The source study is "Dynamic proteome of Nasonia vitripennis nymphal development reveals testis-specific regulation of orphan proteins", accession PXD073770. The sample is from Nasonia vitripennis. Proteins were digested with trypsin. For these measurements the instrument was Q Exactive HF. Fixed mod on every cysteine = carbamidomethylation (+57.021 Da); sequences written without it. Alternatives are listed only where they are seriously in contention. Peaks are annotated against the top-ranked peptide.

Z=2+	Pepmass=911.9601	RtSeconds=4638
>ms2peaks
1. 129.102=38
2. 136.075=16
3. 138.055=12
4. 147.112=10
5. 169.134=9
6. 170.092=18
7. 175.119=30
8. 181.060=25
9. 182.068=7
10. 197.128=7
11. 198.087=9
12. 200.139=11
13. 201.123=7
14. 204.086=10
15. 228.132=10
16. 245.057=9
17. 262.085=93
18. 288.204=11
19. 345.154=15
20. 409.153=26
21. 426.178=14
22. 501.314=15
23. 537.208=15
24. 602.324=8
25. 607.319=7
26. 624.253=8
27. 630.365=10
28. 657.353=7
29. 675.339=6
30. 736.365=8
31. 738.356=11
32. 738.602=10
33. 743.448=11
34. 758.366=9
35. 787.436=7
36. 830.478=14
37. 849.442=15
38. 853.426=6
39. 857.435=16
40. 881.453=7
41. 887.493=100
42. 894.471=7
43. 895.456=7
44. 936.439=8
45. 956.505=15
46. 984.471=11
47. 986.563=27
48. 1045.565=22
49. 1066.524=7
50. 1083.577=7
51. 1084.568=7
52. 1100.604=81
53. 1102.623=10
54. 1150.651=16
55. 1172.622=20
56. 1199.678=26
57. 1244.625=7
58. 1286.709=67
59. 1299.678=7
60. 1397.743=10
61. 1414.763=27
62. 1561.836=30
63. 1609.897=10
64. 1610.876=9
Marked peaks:
y1 175.119
y2 288.204
y4 501.314
y5 630.365
y6 743.448
y7 830.478
y8 887.493
y9 986.563
y10 1100.604
y11 1199.678
y12 1286.709
y13 1414.763
y14 1561.836
b2 262.085
b3 409.153
b4 537.208
b5 624.253
b8 936.439
y10-NH3 1083.577
y13-NH3 1397.743
b2-CH4SO 198.087
b2-NH3 245.057
b3-CH4SO 345.154
int. SL 201.123
Leading candidate: NM[+15.9949]FQSVNVGSLENVIR
Reliability: confident, 99%
Could also be: none close
Error: +0.7 ppm | Share of listed intensity explained: 59% | Backbone bonds with an ion: 13 of 15 | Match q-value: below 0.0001 | Protein match: Eukaryotic translation initiation factor 3 subunit A (100116055, A0A7M7GFH7) | Protein positions: 78-93 | Neutral mass: 1821.906 Da